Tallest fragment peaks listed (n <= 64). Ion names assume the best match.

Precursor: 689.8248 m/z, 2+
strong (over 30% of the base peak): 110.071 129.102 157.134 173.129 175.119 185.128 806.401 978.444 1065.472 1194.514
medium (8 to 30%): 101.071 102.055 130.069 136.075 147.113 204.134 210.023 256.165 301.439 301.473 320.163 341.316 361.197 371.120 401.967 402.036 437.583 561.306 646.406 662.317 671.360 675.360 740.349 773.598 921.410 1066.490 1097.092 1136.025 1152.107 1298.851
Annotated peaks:
y1 +R 175.119
y2 +W 361.197
y4 +TV 561.306
y5 +N 675.360
y6 +M 806.401
y7 +D 921.410
y8 +G 978.444
y9 +S 1065.472
y10 +E 1194.514
b2 +AL 185.128
a2 157.134
immonium E 102.055
Candidates:
- ALESGDMNTVWR	99%
Modified residues: none
Molecular formula: C58H91N17O20S
Calculated mass: 1377.6347 Da
Mass error: +0.3 ppm
Intensity explained: 46%
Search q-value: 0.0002
Residues whose order the peaks leave open: A1-L2, T9-V10

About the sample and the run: The specimen is from Sus scrofa domesticus. Digest: trypsin. Note that the data were acquired on Q Exactive HF with HCD fragmentation.